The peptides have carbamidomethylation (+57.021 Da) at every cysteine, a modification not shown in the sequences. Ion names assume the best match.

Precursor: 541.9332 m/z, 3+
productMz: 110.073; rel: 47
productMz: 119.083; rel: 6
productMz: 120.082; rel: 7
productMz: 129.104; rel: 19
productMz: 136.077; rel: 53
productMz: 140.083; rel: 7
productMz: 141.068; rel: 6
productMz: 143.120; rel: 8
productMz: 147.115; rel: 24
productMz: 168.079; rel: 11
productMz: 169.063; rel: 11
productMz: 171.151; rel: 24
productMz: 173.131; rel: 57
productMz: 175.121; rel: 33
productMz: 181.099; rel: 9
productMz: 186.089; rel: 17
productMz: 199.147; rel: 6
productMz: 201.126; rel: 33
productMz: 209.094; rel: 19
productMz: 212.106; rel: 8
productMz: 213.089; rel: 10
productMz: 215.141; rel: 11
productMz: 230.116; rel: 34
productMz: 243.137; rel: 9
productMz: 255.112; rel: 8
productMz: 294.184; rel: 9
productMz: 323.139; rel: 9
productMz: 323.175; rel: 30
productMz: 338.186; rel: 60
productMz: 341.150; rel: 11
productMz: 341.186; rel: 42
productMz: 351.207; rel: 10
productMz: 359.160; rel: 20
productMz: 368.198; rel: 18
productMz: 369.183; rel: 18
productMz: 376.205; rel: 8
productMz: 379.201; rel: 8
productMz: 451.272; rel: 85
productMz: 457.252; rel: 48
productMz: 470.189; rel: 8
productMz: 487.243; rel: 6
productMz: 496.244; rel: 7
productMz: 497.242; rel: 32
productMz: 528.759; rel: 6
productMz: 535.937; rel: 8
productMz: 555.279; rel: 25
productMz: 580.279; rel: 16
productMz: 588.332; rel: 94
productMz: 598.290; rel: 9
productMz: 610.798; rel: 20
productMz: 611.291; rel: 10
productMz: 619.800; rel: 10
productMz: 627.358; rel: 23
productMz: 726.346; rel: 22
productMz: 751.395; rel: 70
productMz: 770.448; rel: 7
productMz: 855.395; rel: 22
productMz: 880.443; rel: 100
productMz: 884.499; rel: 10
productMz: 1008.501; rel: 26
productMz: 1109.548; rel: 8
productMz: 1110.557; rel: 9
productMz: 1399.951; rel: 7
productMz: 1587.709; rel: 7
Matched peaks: {"880.443": "y6", "588.332": "y4", "451.272": "y3", "751.395": "y5", "338.186": "y2", "173.131": "internal SL-CO", "136.077": "immonium Y", "110.073": "immonium H", "230.116": "internal TQ", "175.121": "y1", "201.126": "internal SL", "497.242": "b5-H2O", "1008.501": "y7", "555.279": "y8 2+", "726.346": "b7-H2O", "855.395": "b8-H2O", "610.798": "y9-H2O 2+", "359.160": "internal ETQ", "369.183": "b4-NH3", "368.198": "b4-H2O", "186.089": "b2", "168.079": "b2-H2O", "169.063": "b2-NH3", "215.141": "internal LE-CO", "341.150": "internal ETQ-H2O", "619.800": "y9 2+", "611.291": "y9-NH3 2+", "1110.557": "y8 M+1", "243.137": "internal LE", "598.290": "b6-H2O", "535.937": "p-H2O 3+", "255.112": "b3-H2O", "1109.548": "y8", "376.205": "y5 2+", "212.106": "internal TQ-H2O", "496.244": "y7-NH3 2+"}
Best candidate: QGSLETQEYHLYR, 99%
PTMs: none
Theoretical neutral mass: 1622.7689 Da
Precursor error: +5.5 ppm
From protein: Leukocyte immunoglobulin-like receptor subfamily A member 3 (LILRA3, Q8N6C8)
Protein positions: 50-62
Taxon: Homo sapiens
Precursor neutral mass: 1622.778 Da

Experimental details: The biological material was derived from Homo sapiens. MS/MS fragmentation: HCD.